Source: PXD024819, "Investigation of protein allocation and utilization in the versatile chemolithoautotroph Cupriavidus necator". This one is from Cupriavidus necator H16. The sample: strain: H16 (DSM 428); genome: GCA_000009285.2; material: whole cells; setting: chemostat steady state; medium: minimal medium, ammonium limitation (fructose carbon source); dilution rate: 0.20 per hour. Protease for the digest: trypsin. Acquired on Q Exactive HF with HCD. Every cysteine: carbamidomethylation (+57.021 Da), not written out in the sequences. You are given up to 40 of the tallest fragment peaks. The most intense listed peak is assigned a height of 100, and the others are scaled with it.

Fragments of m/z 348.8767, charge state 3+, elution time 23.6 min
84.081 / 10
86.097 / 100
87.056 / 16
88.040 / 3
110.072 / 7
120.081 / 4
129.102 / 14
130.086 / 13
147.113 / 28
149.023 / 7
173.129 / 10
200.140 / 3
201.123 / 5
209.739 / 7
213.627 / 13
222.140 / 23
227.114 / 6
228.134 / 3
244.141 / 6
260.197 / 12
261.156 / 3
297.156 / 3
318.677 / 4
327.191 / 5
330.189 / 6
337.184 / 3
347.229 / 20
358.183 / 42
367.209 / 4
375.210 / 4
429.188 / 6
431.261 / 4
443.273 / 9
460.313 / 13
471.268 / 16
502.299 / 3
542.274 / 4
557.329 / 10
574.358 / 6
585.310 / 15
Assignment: SRNINLSIK
Conf.: 0.99
Theoretical neutral mass: 1043.6087 Da; Precursor error: -0.5 ppm; Matched intensity: 78%; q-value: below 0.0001; Protein's organism: Cupriavidus necator; Order taken from the database: S1-R2
Assignments: 84.081 (imm. K-NH3); 86.097 (imm. L/I); 87.056 (imm. N); 129.102 (y1-H2O); 130.086 (y1-NH3); 147.113 (y1); 173.129 (int(LS-CO)); 200.140 (int(NI-CO)); 201.123 (int(LS)); 227.114 (b2-NH3); 228.134 (int(NI)); 244.141 (b2); 260.197 (y2); 330.189 (a3); 347.229 (y3); 358.183 (b3); 443.273 (a4); 460.313 (y4); 471.268 (b4); 557.329 (y5-NH3); 574.358 (y5); 585.310 (b5)